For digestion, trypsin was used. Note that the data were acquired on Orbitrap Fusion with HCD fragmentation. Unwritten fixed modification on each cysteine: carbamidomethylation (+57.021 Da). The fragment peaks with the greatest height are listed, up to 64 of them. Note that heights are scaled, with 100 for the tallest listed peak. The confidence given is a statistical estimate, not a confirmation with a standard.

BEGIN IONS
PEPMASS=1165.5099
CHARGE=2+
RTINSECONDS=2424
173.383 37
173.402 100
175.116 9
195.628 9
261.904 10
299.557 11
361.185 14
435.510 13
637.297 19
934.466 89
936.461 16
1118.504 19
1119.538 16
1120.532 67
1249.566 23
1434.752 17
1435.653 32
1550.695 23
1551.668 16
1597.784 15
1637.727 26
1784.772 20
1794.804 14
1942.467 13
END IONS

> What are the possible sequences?
LSESEFSDWEGEPSLFEGQ(+0.98)R
Probability correct: 98%

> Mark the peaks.
934.466 -> y8, 1120.532 -> y10, 1435.653 -> y12, 1637.727 -> y14, 1249.566 -> y11, 1550.695 -> y13, 1784.772 -> y15, 637.297 -> y5, 361.185 -> y3, 175.116 -> y1

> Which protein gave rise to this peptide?
phosphoribosylaminoimidazolesuccinocarboxamide synthase (purC1, A0A0D8FWD6), residues 274 to 293.

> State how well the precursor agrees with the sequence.
Theoretical m/z = 1165.5084, thus error = +1.3 ppm.